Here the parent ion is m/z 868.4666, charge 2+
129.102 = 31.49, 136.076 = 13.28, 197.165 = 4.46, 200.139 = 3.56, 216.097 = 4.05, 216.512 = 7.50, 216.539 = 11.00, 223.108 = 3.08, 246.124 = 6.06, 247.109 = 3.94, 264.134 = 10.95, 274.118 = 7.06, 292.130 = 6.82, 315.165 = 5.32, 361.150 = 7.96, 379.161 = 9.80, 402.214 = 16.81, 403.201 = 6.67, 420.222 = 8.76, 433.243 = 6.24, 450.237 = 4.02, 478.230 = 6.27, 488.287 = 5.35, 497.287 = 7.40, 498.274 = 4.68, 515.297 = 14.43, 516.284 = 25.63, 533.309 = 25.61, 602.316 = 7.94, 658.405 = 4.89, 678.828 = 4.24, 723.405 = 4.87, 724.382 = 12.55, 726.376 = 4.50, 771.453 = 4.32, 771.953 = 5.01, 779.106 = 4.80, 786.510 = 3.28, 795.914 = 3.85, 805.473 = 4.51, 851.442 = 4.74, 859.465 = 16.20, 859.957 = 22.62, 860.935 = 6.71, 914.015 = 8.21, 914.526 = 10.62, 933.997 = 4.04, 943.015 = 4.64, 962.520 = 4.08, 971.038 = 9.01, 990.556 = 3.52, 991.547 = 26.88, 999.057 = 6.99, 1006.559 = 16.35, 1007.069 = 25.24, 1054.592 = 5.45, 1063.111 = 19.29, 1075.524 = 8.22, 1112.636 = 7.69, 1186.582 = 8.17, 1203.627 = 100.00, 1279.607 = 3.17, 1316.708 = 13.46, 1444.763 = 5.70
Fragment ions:
| m/z | ion |
|---|---|
| 129.102 | y1-H2O |
| 136.076 | imm(Y) |
| 264.134 | a2 |
| 274.118 | b2-H2O |
| 292.130 | b2 |
| 402.214 | b3-H2O |
| 403.201 | b3-NH3 |
| 420.222 | b3 |
| 515.297 | b4-H2O |
| 516.284 | b4-NH3 |
| 533.309 | b4 |
| 602.316 | y9²⁺ |
| 658.405 | y5 |
| 795.914 | y12-NH3²⁺ |
| 805.473 | y6 |
| 859.465 | p-H2O²⁺ |
| 859.957 | p-NH3²⁺ |
| 991.547 | y7 |
| 1203.627 | y9 |
| 1316.708 | y10 |
Putative peptide: QYKIPDWFLNRQK
P(correct): 99%
Other contenders: none found
Formula: C82H122N22O20; Calculated mass: 1734.9206 Da; Explained intensity: 55%; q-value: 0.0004; Precursor neutral mass: 1734.919 Da

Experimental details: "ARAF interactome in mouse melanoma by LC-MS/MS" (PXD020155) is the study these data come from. The sample was prepared from Mus musculus. Sample details: strain: NRAS-mutated mouse melanoma cells; material: cultured melanoma cells; medium: HAM F-12 with 10% fetal bovine serum; extract: anti-ARAF immunoprecipitation, on-bead tryptic digest. Digested with trypsin. Instrument used: Q Exactive HF-X. Fragmentation used: HCD.